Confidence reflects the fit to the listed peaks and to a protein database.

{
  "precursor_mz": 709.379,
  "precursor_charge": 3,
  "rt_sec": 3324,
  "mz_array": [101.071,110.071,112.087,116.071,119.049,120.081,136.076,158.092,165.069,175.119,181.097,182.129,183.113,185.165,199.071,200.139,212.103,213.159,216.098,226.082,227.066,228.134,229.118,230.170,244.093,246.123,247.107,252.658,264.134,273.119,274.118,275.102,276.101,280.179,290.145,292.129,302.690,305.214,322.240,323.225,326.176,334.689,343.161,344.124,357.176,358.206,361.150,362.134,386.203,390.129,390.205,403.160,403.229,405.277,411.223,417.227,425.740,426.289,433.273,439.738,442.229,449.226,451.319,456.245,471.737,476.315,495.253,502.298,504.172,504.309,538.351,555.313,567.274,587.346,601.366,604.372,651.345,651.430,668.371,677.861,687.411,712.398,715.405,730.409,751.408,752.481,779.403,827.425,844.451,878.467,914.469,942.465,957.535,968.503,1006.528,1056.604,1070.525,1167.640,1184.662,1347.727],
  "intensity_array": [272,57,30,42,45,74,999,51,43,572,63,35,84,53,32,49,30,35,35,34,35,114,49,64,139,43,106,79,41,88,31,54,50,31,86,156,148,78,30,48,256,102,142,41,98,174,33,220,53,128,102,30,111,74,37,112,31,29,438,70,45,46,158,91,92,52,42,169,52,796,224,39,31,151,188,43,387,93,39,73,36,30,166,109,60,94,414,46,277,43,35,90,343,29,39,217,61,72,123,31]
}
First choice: (+304.21)-QAM(+15.99)QYQVLNEVVIDR, 99%
Modifications: a TMTpro tag on the N-terminus and oxidation on M3; Theoretical neutral mass: 2125.1162 Da; Backbone bonds with an ion: 14 of 14; Protein: NAD kinase (NADK, O95544); Protein positions: 276-290; Precursor neutral mass: 2125.115 Da
Identified fragments: 175.119 = y1 | 290.145 = y2 | 403.229 = y3 | 502.298 = y4 | 601.366 = y5 | 730.409 = y6 | 844.451 = y7 | 957.535 = y8 | 1056.604 = y9 | 1184.662 = y10 | 1347.727 = y11 | 433.273 = b1 | 504.309 = b2 | 651.345 = b3 | 779.403 = b4 | 942.465 = b5 | 1070.525 = b6 | 158.092 = y1-NH3 | 273.119 = y2-NH3 | 386.203 = y3-NH3 | 712.398 = y6-H2O | 827.425 = y7-NH3 | 1167.640 = y10-NH3 | 587.346 = b3-CH4SO | 715.405 = b4-CH4SO | 878.467 = b5-CH4SO | 1006.528 = b6-CH4SO | 405.277 = a1 | 476.315 = a2 | 751.408 = a4 | 914.469 = a5 | 185.165 = internal VL-CO | 200.139 = internal QV-CO | 213.159 = internal VL | 216.098 = internal NE-CO | 226.082 = internal NE-H2O | 228.134 = internal QV | 229.118 = internal EV | 244.093 = internal NE | 264.134 = internal QY-CO | 276.101 = internal M(+15.99)Q | 292.129 = internal QY | 343.161 = internal NEV | 357.176 = internal LNE | 442.229 = internal NEVV | 456.245 = internal VLNE | 101.071 = immonium Q | 112.087 = immonium R-NH3 | 136.076 = immonium Y | 305.214 = intact tag

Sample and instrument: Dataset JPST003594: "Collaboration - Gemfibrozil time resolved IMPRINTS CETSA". Organism: Homo sapiens. Enzymatic digestion was performed using trypsin. MS2 spectra: HCD, acquired on Q Exactive.